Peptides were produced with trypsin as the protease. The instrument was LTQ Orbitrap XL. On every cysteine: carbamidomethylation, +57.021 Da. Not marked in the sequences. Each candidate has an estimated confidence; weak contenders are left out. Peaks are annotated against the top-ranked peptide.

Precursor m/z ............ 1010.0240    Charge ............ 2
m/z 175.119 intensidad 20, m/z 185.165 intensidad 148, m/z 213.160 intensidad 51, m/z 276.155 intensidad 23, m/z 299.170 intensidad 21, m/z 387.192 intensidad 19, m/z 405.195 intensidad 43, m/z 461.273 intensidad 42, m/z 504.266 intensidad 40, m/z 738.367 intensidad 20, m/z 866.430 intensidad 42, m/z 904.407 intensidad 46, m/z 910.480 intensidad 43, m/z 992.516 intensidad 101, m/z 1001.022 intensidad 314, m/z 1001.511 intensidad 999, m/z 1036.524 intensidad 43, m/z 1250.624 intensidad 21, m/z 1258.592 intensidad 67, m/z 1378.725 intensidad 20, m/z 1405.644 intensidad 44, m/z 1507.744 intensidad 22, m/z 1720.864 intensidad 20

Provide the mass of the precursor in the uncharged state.
The expression (m/z − 1.00728) × 2 evaluates to 2018.033 Da.

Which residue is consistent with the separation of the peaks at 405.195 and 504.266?
The peaks are 99.071 apart, matching valine (V) with residue mass 99.068.

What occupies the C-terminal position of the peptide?
The residue is lysine (K).

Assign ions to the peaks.
276.155: y2 +EK
405.195: y3 +E
504.266: y4 +V
738.367: y6 +SF
866.430: y7 +Q
1036.524: y9 +AV
1250.624: y11 +DV
1378.725: y12 +K
1507.744: y13 +E
1720.864: y16 +GGV
910.480: y17(2+) +V
299.170: b3 +QAV
387.192: y3-18
1001.022: precursor-18(2+)
1001.511: precursor-17(2+)

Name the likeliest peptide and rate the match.
QAVGGVEKDVAVQSFVEEK
Confidence: 99%

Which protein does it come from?
Protein translocase subunit SecD (secD, Q88PL5), residues 378 to 396.